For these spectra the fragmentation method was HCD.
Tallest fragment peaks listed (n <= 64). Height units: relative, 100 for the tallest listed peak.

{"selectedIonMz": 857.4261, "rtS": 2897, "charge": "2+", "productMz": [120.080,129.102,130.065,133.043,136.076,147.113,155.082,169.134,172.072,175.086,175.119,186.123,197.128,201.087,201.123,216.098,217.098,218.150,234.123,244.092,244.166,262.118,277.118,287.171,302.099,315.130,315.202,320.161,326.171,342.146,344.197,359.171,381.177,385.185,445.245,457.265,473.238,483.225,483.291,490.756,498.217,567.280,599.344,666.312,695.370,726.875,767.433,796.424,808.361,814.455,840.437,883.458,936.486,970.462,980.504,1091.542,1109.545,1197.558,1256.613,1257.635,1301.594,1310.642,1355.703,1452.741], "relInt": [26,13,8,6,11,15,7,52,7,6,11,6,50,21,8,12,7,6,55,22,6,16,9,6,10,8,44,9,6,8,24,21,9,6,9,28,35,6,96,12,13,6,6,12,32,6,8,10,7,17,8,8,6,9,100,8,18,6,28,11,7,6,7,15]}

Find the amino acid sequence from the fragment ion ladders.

The precursor at m/z 857.4261 with charge 2+ has a neutral mass of 1712.838 Da.

For the y series, read from the C-terminus and start from water plus a proton (19.018):
y1 147.113: +128.095 = K
y2 218.150: +71.037 = A
y3 315.202: +97.052 = P
y5 483.291: +168.089 = a gap consistent with A + P
y7 695.370: +212.079 = a gap consistent with D + P
y8 796.424: +101.054 = T
y9 883.458: +87.034 = S
y10 980.504: +97.046 = P
y11 1109.545: +129.041 = E
y12 1256.613: +147.068 = F
y14 1452.741: +196.128 = a gap consistent with P + V
Final y -> MH+: 261.10 = a gap consistent with F + N

From a start of one proton (1.007), the b ions read from the N-terminal end:
b2 262.118: +261.111 = a gap consistent with F + N
b3 359.171: +97.053 = P

Between the cleavages of b 359.171 and y 1256.613, by the precursor mass: 99.07 = V

Partial sequence: <gap 261.111>PVFEPST<gap 212.079><gap 168.089>PAK.

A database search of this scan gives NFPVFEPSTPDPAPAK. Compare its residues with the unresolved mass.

NF accounts for the 261.111 gap (calc. 261.111).
PD accounts for the 212.079 gap (calc. 212.080).
PA accounts for the 168.089 gap (calc. 168.090).
Its calculated mass is 1712.841 Da, and the precursor gives 1712.838.

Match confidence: 99%
Peak assignments:
* 120.080 = imm(F)
* 129.102 = y1-H2O
* 147.113 = y1
* 169.134 = int PV-CO
* 197.128 = int PV
* 201.123 = y2-NH3
* 218.150 = y2
* 234.123 = a2
* 262.118 = b2
* 277.118 = int FE
* 315.202 = y3
* 342.146 = b3-NH3
* 344.197 = int FPV
* 359.171 = b3
* 381.177 = int PDPA
* 473.238 = int PVFE
* 483.291 = y5
* 490.756 = y10(2+)
* 498.217 = int PSTPD
* 695.370 = y7
* 726.875 = y14(2+)
* 796.424 = y8
* 883.458 = y9
* 980.504 = y10
* 1091.542 = y11-H2O
* 1109.545 = y11
* 1256.613 = y12
* 1355.703 = y13
* 1452.741 = y14